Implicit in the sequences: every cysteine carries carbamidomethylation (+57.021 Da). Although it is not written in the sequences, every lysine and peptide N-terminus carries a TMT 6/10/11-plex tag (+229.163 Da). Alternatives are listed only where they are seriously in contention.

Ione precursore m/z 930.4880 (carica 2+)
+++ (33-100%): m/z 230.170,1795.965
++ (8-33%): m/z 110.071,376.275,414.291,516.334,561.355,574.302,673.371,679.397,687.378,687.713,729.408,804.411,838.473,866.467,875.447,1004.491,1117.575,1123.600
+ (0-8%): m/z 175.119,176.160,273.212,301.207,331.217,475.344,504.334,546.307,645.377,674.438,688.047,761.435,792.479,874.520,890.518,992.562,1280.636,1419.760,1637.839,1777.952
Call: TNEVMAEIYGM(ox)K (99%)
Modifications: oxidation on M11 | Chemical formula: C75[13C]8H136N16[15N]2O25S2 | Monoisotopic mass: 1858.9575 Da | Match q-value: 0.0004 | Precursor neutral mass: 1858.961 Da | Residues whose order the peaks leave open: N2-E3, G10-M11
Fragment matches: 376.275 = y1; 331.217 = b1; 574.302 = b3; 673.371 = b4; 804.411 = b5; 875.447 = b6; 1004.491 = b7; 1117.575 = b8; 1280.636 = b9; 516.334 = y3-CH4SO; 679.397 = y4-CH4SO; 792.479 = y5-CH4SO; 992.562 = y7-CH4SO; 1123.600 = y8-CH4SO; 546.307 = a3; 645.377 = a4; 230.170 = cleaved tag

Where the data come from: Source species: Staphylococcus aureus. Cells or lysate treated with ticagrelor doses, heated across a temperature range; soluble protein collected, processed by modified SP3, trypsin-digested, TMT-labelled, analysed by shotgun LC-MS/MS on a Q Exactive Orbitrap. Protease: trypsin. Data acquired on Q Exactive.